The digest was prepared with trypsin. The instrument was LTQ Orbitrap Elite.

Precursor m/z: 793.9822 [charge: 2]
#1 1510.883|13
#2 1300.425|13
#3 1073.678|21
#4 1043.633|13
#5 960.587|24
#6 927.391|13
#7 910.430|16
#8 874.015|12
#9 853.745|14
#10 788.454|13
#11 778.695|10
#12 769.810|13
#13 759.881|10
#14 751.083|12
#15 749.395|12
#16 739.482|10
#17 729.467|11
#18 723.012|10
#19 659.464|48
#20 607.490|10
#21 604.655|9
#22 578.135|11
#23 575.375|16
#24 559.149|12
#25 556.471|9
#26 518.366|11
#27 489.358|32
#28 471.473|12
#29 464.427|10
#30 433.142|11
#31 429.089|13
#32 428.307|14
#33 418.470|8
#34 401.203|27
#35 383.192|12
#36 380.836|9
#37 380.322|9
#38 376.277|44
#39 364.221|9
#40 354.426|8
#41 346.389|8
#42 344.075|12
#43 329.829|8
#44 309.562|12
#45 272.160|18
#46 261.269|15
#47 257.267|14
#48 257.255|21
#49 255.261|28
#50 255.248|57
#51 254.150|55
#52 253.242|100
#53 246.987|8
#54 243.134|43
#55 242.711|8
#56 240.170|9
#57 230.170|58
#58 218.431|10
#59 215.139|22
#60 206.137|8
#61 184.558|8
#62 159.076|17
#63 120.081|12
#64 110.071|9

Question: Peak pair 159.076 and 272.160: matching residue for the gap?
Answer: Observed difference: 113.084. Matching residue: leucine or isoleucine (L/I). Residue mass: 113.084.

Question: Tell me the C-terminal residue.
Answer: Lysine, K.

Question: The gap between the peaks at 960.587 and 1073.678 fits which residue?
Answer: Delta = 113.091; match: leucine or isoleucine (L/I) (residue mass 113.084).

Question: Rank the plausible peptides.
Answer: GTIEILSDVGLIK(tmt), probability 99%

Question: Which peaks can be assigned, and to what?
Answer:
159.076,b2+
230.170,whole tag
254.150,b3-H2O+
272.160,b3+
376.277,y1+
383.192,b4-H2O+
401.203,b4+
489.358,y2+
659.464,y4+
960.587,y7+
1073.678,y8+